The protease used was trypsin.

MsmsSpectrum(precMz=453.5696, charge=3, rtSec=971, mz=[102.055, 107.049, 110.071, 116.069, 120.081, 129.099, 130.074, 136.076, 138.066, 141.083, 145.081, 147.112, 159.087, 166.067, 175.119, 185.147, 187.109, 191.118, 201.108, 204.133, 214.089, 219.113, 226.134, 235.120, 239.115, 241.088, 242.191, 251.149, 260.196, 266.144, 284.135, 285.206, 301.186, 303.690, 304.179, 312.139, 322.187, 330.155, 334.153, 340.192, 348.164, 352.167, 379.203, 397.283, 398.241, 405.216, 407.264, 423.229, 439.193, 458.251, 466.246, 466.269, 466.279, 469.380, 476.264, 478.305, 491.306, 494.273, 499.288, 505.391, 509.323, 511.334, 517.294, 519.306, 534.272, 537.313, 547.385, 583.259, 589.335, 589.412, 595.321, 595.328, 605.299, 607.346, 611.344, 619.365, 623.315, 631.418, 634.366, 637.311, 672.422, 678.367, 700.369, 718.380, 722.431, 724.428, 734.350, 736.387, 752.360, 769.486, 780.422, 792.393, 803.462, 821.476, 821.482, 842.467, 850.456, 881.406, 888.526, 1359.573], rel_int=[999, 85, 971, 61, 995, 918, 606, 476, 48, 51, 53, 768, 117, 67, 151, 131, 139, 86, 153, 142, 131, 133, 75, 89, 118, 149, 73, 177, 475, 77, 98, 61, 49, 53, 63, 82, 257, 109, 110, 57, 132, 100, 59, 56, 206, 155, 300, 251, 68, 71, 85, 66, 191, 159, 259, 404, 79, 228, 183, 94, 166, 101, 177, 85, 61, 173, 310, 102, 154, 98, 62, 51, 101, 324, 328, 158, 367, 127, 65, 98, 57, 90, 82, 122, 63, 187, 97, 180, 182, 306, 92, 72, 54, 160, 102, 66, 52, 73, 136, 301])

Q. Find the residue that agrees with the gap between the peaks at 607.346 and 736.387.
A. The gap is 129.041, which matches glutamate (E), residue mass 129.043.

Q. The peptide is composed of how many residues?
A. Peptide length = 12 residues.

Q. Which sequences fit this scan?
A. ALHTAEEEAFLK [confident]

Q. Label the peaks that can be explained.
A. 102.055 = imm E; 120.081 = imm F; 110.071 = imm H; 147.112 = y1+; 260.196 = y2+; 478.305 = y4+; 623.315 = b6+; 607.346 = y5+; 407.264 = y3+; 476.264 = b5-H2O+; 322.187 = b3+; 423.229 = b4+; 494.273 = b5+; 466.279 = a5+; 752.360 = b7+; 736.387 = y6+; 589.335 = y5-H2O+; 204.133 = y3++; 718.380 = y6-H2O+; 605.299 = b6-H2O+; 734.350 = b7-H2O+; 881.406 = b8+; 439.193 = int HTAE; 304.179 = y5++; 595.321 = a6+